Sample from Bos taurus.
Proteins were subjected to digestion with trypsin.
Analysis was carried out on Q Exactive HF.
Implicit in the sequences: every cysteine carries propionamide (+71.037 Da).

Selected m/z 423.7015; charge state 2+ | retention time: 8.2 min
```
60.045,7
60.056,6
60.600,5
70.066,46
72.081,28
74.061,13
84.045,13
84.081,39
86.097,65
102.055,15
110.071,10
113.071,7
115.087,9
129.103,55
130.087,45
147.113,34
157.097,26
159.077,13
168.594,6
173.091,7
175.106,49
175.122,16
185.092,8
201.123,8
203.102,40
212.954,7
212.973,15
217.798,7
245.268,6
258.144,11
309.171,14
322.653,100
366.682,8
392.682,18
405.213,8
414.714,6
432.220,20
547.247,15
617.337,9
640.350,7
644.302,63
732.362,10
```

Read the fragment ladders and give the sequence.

The precursor, m/z 423.7015 with charge state 2+, has neutral mass 845.388 Da.

y ladder (C-terminus first), start = water + proton (19.018):
y1 175.122: +156.104 = R
y3 432.220: +257.098 = a gap consistent with A + W, or E + Q
y4 547.247: +115.027 = D
y5 644.302: +97.055 = P
Last y -> MH+ (whole peptide): 202.09 = a gap consistent with A + M, or T + T

Combined: <202.09>PD<257.098>R. These steps give only the mass of each gap.

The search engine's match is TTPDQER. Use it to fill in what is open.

- TT: calculated 202.095, observed 202.09
- QE: calculated 257.101, observed 257.098
Peptide mass: 845.388 Da (calculated).

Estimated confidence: 0.95
Annotation:
y1 175.12
y3 432.22
y4 547.25
y5 644.30
y5++ 322.65
b2 203.10
b2-H2O 185.09
a1 74.06
a2 175.11
imm P 70.07
imm E-H2O 84.05
imm E 102.06